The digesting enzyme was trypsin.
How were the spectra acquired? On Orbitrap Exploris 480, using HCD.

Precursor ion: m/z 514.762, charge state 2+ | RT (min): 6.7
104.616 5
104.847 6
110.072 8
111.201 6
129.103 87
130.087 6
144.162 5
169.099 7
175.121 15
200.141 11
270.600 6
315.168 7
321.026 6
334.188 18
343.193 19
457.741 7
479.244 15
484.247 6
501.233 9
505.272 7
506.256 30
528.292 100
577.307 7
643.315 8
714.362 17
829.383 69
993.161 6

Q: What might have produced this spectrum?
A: AKDADPANAR (99%)

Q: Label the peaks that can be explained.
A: 175.121: y1, 528.292: y5, 643.315: y6, 714.362: y7, 829.383: y8, 479.244: y9^2, 200.141: b2, 315.168: b3, 501.233: b5, 506.256: precursor-NH3^2, 169.099: internal PA

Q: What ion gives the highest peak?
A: The ion at m/z 528.292 is y5, corresponding to the last 5 residues (PANAR), charge 1+.